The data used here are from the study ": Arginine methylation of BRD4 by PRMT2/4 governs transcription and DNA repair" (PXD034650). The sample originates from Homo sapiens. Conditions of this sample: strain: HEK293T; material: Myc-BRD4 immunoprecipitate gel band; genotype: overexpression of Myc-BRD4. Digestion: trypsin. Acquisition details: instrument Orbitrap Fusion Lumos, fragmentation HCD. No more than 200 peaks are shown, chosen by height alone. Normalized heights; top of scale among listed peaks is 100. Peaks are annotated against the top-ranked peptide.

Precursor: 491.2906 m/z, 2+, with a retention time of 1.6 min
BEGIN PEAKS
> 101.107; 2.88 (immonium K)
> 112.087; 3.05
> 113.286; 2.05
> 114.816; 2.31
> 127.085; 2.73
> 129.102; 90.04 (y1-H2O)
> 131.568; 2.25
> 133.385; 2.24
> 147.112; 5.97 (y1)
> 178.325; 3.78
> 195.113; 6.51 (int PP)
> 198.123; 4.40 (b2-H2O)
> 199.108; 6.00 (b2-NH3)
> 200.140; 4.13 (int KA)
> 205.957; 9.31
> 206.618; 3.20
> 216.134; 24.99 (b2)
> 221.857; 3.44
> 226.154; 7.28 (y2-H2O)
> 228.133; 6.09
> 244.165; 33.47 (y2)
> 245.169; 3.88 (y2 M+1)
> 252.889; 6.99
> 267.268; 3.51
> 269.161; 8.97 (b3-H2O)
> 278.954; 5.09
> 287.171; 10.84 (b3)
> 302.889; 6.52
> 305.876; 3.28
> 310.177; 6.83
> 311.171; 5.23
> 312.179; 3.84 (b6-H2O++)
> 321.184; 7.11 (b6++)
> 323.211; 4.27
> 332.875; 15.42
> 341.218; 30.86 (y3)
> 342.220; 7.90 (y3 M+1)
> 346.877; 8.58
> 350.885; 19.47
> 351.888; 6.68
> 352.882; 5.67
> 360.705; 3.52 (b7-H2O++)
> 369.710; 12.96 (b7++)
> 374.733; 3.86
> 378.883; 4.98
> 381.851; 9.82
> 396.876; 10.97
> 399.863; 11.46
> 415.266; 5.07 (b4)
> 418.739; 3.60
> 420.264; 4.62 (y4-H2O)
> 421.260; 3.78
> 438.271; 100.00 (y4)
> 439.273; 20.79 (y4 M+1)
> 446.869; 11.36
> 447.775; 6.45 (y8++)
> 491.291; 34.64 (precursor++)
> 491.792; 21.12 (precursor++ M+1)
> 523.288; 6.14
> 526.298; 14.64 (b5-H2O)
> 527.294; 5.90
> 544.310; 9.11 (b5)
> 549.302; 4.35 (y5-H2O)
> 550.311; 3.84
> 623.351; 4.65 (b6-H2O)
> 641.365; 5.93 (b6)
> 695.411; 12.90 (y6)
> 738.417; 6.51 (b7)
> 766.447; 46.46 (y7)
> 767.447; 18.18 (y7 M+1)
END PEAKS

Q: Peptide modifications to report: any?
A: None.

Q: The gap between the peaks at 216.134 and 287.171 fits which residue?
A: Observed 71.037, residue mass 71.037, matched to alanine (A).

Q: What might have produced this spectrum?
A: SKAKEPPPK
P(correct): 0.99
Alternatives: nothing close

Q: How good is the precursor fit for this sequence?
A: theoretical_mz=491.2900; error=+1.2 ppm.